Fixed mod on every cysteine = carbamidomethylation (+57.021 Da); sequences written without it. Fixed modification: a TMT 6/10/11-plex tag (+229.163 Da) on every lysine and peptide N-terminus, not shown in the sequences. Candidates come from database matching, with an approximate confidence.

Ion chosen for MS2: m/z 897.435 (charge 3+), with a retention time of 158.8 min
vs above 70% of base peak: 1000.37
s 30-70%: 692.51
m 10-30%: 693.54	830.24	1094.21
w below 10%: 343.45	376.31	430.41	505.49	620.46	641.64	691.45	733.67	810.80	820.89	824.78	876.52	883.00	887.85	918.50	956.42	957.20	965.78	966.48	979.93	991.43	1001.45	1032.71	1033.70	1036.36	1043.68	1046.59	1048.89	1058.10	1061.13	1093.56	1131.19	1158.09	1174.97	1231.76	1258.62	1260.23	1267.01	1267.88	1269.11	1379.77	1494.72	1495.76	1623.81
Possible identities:
  ISFDPQDTFESEFYLDEK plus a sodium ion in place of a proton (+21.982 Da), site not determined (very likely)
Assignments: b1 343.45; b2 430.41; y2 505.49; y3 620.46; b4 692.51; b4 13C 693.54; y4 733.67; b12^2+ 824.78; y11^2+ 830.24; y14^2+ 1000.37; b7 1032.71; b7 13C 1033.70; b15^2+ 1036.36; y6 1043.68; b16^2+ 1093.56; y17^2+ 1174.97

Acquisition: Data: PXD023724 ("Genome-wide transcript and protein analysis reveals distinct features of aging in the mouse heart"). Sample from Mus musculus. The sample: strain: Diversity Outbred; material: heart; mixed in run: 10 mice of ages 6, 12 and 18 months, both sexes. Proteins were cut into peptides with trypsin. Tandem mass spectra were obtained on Orbitrap Fusion by means of CID fragmentation. Fragment masses are of low resolution, good to about 0.5 m/z.